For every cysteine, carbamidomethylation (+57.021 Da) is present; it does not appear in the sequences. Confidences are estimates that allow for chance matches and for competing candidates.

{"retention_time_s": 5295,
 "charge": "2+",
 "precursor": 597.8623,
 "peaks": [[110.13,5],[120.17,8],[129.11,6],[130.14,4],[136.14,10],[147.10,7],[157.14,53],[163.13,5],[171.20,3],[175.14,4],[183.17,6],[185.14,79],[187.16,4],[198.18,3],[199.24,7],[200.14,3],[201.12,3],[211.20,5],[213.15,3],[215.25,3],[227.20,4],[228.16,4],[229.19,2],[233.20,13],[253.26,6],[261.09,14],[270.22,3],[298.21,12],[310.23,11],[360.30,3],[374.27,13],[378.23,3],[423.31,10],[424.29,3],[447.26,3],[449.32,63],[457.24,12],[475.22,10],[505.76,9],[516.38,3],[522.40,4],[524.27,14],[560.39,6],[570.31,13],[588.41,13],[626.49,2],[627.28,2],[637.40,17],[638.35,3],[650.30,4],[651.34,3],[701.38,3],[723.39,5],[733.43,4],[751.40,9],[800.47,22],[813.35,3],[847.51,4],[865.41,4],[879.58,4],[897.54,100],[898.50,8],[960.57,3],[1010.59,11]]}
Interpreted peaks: 147.10 [y1 +K], 310.23 [y2 +Y], 423.31 [y3 +L], 524.27 [y4 +T], 637.40 [y5 +L], 800.47 [y6 +Y], 897.54 [y7 +P], 449.32 [y7²⁺], 1010.59 [y8 +L], 505.76 [y8²⁺], 185.14 [b2 +AL], 298.21 [b3 +L], 129.11 [y1-H2O], 879.58 [y7-H2O], 157.14 [a2], 270.22 [a3], 136.14 [imm Y], 424.29 [y3+i], 638.35 [y5+i], 898.50 [y7+i]
Rank 1: ALLPYLTLYK
Chance of being right: 99%
PTMs: none
Precursor error: +3.4 ppm
Intensity explained: 65%

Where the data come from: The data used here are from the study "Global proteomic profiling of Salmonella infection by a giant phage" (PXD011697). Sample species: Salmonella phage SPN3US. Sample details: material: cells; medium: M9CA medium with glucose. The peptides result from digestion with trypsin. These spectra were measured on Orbitrap Fusion Lumos. Low-resolution MS/MS; allow 0.5 m/z on fragment masses.